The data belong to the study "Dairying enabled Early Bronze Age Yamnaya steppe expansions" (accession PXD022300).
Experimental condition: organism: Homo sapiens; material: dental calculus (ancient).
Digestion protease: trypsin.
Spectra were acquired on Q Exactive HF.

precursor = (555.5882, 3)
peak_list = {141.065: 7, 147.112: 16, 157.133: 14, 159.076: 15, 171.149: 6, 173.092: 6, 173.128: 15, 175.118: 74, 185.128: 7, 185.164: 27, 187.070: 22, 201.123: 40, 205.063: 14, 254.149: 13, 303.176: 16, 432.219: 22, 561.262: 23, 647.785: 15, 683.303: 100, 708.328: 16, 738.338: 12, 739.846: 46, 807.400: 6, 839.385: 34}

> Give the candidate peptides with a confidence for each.
ADLAEREGDFEEAGR - 0.99

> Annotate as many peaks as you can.
175.12,y1
303.18,y3
432.22,y4
561.26,y5
708.33,y6
647.79,y11^2+
683.30,y12^2+
739.85,y13^2+
187.07,b2
159.08,a2
157.13,internal LA-CO
185.13,internal LA

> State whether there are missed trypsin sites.
1; cleavage was missed after R6.

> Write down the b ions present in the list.
b2.

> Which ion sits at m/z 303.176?
Ion y3 is the peak at m/z 303.176: the last 3 residues (AGR), charge 1+.

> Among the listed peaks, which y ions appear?
y1, y3, y4, y5, y6, y11, y12 and y13.